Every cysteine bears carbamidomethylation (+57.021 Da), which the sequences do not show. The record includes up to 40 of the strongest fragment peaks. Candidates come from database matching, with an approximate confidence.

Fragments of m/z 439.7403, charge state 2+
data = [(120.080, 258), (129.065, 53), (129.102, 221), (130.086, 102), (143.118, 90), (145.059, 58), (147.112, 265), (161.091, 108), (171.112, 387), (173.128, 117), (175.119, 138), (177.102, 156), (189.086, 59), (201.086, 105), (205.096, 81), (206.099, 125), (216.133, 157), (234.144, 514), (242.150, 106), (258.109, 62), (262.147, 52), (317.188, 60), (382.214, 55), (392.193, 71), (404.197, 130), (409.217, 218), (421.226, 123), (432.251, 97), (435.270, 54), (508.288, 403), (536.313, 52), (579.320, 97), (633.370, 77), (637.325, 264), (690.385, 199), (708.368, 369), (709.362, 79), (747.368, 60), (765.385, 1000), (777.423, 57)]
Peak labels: 175.119 is y(1); 262.147 is y(2); 409.217 is y(3); 508.288 is y(4); 637.325 is y(5); 708.368 is y(6); 765.385 is y(7); 171.112 is b(2); 242.150 is b(3); 392.193 is y(3)-NH3; 747.368 is y(7)-H2O; 143.118 is a(2); 129.065 is int GA; 201.086 is int AE; 258.109 is int GAE; 120.080 is Imm-F
Hits: {"LGAEVFSR": "99%"}
Modifications: none | Chemical formula: C39H63N11O12 | Calculated monoisotopic mass: 877.4658 Da | Bonds covered: 7 of 7 | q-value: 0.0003 | Species: Caenorhabditis elegans | Measured neutral mass: 877.466 Da | Residues the ladder does not order: none

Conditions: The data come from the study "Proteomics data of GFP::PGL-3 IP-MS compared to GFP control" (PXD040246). The sample was sourced from Caenorhabditis elegans. Conditions of this sample: material: embryos; treatment: heat stress (26 °C); extract: GFP-Trap immunoprecipitation. Proteins were cut into peptides with trypsin. Instrument: Orbitrap Exploris 480; fragmentation: HCD.